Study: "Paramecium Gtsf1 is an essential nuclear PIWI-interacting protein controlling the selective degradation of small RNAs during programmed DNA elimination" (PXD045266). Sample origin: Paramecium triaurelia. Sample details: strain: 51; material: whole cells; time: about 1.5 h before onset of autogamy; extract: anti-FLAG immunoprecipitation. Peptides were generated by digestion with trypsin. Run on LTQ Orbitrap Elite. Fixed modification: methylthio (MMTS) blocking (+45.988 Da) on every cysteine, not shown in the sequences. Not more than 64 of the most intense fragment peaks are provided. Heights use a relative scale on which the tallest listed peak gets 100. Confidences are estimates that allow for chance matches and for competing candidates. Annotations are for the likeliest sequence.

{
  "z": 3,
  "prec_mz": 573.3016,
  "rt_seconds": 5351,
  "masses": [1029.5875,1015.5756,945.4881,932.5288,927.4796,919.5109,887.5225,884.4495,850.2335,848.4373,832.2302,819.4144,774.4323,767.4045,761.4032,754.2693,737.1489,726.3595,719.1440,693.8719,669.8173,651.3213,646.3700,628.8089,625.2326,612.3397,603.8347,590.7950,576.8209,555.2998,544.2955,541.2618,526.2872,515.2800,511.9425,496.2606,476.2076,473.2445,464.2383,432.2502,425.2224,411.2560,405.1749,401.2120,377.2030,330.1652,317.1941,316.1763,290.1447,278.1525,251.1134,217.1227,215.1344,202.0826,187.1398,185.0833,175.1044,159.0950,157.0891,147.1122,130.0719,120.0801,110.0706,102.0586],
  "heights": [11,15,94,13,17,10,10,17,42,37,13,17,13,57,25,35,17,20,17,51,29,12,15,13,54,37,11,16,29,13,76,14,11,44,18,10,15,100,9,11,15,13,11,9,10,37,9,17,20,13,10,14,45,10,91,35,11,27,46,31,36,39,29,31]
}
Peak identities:
110.0706 imm. H
120.0801 imm. F
147.1122 y1
278.1525 y2
425.2224 y3
511.9425 y12^3+
541.2618 b9^2+
576.8209 y9^2+
590.7950 b10^2+
612.3397 y10^2+
693.8719 y11^2+
767.4045 y12^2+
774.4323 y6
887.5225 y7
1015.5756 y8
Candidate peptides:
1. SPFYAHQLHVLFMK (prob. 0.99)
Measured neutral mass: 1716.883 Da